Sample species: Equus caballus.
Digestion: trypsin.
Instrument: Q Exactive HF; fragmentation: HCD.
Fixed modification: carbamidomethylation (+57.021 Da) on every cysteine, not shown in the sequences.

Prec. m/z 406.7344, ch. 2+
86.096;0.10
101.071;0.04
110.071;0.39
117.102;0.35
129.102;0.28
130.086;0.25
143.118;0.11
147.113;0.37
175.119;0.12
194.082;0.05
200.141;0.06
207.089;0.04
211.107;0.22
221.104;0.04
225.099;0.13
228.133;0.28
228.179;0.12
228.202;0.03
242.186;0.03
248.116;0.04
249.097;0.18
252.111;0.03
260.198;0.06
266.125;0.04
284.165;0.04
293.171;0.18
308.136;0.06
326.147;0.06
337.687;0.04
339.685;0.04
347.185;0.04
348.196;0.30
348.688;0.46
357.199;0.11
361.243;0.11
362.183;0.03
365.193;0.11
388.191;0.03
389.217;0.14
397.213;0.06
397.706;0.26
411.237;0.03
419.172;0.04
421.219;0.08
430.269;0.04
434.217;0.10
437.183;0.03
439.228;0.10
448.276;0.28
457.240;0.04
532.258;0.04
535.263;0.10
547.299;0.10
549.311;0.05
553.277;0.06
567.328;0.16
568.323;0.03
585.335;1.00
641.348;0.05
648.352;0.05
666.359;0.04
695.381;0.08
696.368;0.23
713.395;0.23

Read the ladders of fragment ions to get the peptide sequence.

Neutral precursor mass: 811.454 Da, from m/z 406.7344 at charge 2+.

Reading the y ions from the C-terminus, with water plus a proton (19.018) as the start:
y1 147.113: +128.095 = K
y2 260.198: +113.085 = L/I
y3 361.243: +101.045 = T
y4 448.276: +87.033 = S
y5 585.335: +137.059 = H
y6 713.395: +128.060 = Q
Whole peptide (MH+) minus the last y ion: 99.07 = V

Series: b; read from: N-terminus; start: a proton (1.007):
b2 228.133: +227.126 = a gap that could be A + R, or L/I + N, or Q + V
b3 365.193: +137.060 = H
b5 553.277: +188.084 = a gap that could be S + T
b6 666.359: +113.082 = L/I
MH+ less water exceeds the last b ion by 128.09, corresponding to K

The match is VQHSTLK (calculated mass 811.455 Da). The steps do not tell L from I, so the letters chosen there are not shown by the ladders.

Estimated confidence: confident, 99%
Annotation:
- Imm-L/I, 86.096
- Imm-Q, 101.071
- Imm-H, 110.071
- y1-H2O, 129.102
- y1-NH3, 130.086
- y1, 147.113
- a2, 200.141
- internal-HS-H2O, 207.089
- b2-NH3, 211.107
- internal-HS, 225.099
- b2, 228.133
- y2-H2O, 242.186
- y2, 260.198
- internal-QH, 266.125
- y5-H2O++, 284.165
- y5++, 293.171
- internal-HST-H2O, 308.136
- internal-HST, 326.147
- b3-H2O, 347.185
- y6-H2O++, 348.196
- y6-NH3++, 348.688
- y6++, 357.199
- y3, 361.243
- b3, 365.193
- y4-H2O, 430.269
- b4-H2O, 434.217
- internal-HSTL, 439.228
- y4, 448.276
- b5-H2O, 535.263
- b5, 553.277
- y5-H2O, 567.328
- y5, 585.335
- b6-H2O, 648.352
- b6, 666.359
- y6-H2O, 695.381
- y6-NH3, 696.368
- y6, 713.395